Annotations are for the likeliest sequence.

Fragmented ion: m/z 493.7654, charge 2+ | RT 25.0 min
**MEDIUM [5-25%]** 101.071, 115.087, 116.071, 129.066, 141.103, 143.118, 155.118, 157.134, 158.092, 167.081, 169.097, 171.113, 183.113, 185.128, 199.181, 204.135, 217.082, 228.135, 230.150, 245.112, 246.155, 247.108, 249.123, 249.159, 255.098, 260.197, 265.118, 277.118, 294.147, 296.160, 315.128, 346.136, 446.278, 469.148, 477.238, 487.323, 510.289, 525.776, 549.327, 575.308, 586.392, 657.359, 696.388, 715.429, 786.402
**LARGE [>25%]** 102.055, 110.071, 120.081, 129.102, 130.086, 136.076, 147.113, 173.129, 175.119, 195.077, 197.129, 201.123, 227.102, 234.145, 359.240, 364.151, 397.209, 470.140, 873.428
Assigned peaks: y1 +K (147.11), y2 +S (234.15), y3 +Y (397.21), y4 +I (510.29), y5 +F (657.36), y6 +E (786.40), y7 +S (873.43), b2 +LS (201.12), b4 +EF (477.24), y1-H2O (129.10), y1-NH3 (130.09), b2-H2O (183.11), a2 (173.13), SE internal (217.08), EF-CO internal (249.12), EF internal (277.12), SEF internal (364.15), Imm-E (102.06), Imm-F (120.08), Imm-Y (136.08)
Proposed sequence: LSEFIYSK
Match probability: 0.99
Next best: -
Calculated mass: 985.5120 Da
Matched intensity: 54%
From protein: Protein TASOR (TASOR, Q9UK61)

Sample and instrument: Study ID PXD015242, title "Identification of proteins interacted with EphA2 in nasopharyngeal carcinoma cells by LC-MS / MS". Sample: Homo sapiens. Sample details: strain: 5-8F nasopharyngeal carcinoma cell line; material: cell lysate; health: nasopharyngeal carcinoma; extract: anti-EphA2 co-immunoprecipitate, SDS-PAGE in-gel tryptic digest. Cleavage enzyme: trypsin. Note that the data were acquired on Q Exactive with HCD fragmentation.